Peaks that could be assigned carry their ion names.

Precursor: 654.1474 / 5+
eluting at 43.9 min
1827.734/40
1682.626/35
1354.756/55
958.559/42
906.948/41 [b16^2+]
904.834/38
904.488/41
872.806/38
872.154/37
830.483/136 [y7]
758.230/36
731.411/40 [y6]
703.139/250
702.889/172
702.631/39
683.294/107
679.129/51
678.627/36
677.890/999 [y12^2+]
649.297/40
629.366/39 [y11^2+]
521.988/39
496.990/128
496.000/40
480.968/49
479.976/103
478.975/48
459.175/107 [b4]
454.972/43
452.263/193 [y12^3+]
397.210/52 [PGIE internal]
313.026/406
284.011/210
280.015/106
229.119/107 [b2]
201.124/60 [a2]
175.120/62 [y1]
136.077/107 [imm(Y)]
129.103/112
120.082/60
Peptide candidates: {"LDDDPPPSTLLKDYQNVPGIEKVDDVVKR selected as M+1": 0.90}
PTMs: none
Calculated monoisotopic mass: 3264.6878 Da
Matched intensity: 45%
Backbone bonds with an ion: 8 of 28
From protein: Small ribosomal subunit protein uS15m (MRPS15, P82914)
Residues: 63-91
Neutral mass: 3265.701 Da (M+1 peak)
Order not fixed by the main ion series: L1-D2, P5-N16, G19-K22, D24-K28

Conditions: Taxon: Homo sapiens. Digestion: trypsin. The spectra were recorded with HCD fragmentation.